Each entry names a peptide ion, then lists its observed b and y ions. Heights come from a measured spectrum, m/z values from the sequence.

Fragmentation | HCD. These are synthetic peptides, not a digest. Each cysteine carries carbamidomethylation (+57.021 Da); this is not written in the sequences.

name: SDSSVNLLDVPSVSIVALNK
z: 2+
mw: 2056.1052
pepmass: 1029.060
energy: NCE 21
Product m/z, RA, assignment
261.16, 8.5, y2
374.24, 5.6, y3
445.28, 11.3, y4
476.20, 4.2, b5
544.35, 5.6, y5
590.24, 4.2, b6
703.33, 19.7, b7
744.46, 7.0, y7
816.41, 14.1, b8
931.44, 14.1, b9
1027.61, 100.0, y10
1030.51, 31.0, b10
1126.68, 19.7, y11
1241.71, 40.8, y12
1354.79, 29.6, y13
1467.88, 8.5, y14
1581.92, 12.7, y15

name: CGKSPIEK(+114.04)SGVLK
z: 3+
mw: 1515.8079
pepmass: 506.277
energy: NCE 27
Product m/z, RA, assignment
147.11, 71.0, y1
218.06, 7.0, b2
260.20, 38.0, y2
265.62, 43.0, b5(2+)
322.17, 7.0, b6(2+)
346.15, 8.0, b3
373.23, 19.0, y6(2+)
386.69, 22.0, b7(2+)
416.29, 28.0, y4
433.19, 27.0, b4
437.75, 28.0, y7(2+)
503.32, 100.0, y5
507.76, 28.0, b8(2+)
530.24, 33.0, b5
551.27, 8.0, b9(2+)
629.32, 25.0, b11(2+)
643.32, 61.0, b6
678.90, 21.0, y12(2+)
685.86, 15.0, b12(2+)
745.46, 75.0, y6
772.37, 26.0, b7
874.50, 95.0, y7

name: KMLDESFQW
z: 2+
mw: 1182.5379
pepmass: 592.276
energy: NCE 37
Product m/z, RA, assignment
205.10, 100.0, y1
260.14, 7.4, b2
333.16, 7.4, y2
373.23, 25.9, b3
488.25, 33.3, b4
617.30, 22.2, b5
704.33, 59.3, b6
851.40, 22.2, b7
979.46, 11.1, b8